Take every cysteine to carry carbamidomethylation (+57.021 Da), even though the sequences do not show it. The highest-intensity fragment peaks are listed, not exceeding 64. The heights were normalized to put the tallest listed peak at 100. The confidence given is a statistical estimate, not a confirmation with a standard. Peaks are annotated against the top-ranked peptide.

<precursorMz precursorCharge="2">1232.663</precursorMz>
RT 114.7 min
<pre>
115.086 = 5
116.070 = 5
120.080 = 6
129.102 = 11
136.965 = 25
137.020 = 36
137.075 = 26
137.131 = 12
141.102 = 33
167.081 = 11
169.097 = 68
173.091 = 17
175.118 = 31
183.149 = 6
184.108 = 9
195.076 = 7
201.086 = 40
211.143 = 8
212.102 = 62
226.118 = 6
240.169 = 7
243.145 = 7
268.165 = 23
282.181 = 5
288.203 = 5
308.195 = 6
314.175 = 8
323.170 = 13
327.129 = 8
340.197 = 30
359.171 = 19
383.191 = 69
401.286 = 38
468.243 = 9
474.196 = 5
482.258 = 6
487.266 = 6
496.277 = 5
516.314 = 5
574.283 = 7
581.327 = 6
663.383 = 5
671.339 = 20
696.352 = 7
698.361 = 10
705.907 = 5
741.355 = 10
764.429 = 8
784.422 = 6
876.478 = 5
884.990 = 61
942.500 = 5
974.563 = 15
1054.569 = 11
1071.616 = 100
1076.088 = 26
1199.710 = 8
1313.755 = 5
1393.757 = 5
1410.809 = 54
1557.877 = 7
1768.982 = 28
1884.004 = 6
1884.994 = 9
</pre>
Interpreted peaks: y1 at 175.118, y2 at 288.203, y3 at 401.286, y4 at 516.314, y5 at 663.383, y6 at 764.429, y8 at 974.563, y9 at 1071.616, y10 at 1199.710, y11 at 1313.755, y12 at 1410.809, y12²⁺ at 705.907, y13 at 1557.877, y15 at 1768.982, y15²⁺ at 884.990, y16 at 1884.004, y16²⁺ at 942.500, y19²⁺ at 1076.088, b2 at 201.086, b5 at 482.258, b6 at 581.327, b7 at 696.352, y15-NH3²⁺ at 876.478, a2 at 173.091, int PA-CO at 141.102, int PA at 169.097, int IP-CO at 183.149, int PN-CO at 184.108, int IP at 211.143, int PN at 212.102, int NK at 243.145, int PAV at 268.165, int IPA at 282.181, int PPL at 308.195, int DPN at 327.129, int PNK at 340.197, int PNF at 359.171, int PAVD at 383.191, int DPNF at 474.196, int FPNK at 487.266, int PLTFD at 574.283, int PPLTFD at 671.339, int PNFPNK at 698.361, imm. F at 120.080, y16 isotope at 1884.994
Peptide call: AEIPAVDPNFPNKPPLTFDIIR - almost certain
PTMs: none
Formula: C115H178N28O32
Explained intensity: 81%
Backbone bonds with an ion: 17 of 21
From protein: Protein polybromo-1 (PBRM1, Q86U86)
Taxon: Homo sapiens
Neutral mass: 2463.311 Da
Stretches of unproven order: A1-E2, P4-A5, P8-N9, P15-L16

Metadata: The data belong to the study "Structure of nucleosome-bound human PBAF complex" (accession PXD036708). Taxonomy: Homo sapiens. Sample conditions: strain: Expi293F; material: purified recombinant PBAF complex bound to acetylated nucleosome; treatment: DSS cross-linking with ADP-BeF3. The protease used was trypsin. The measurements used Q Exactive as the mass spectrometer and HCD for fragmentation.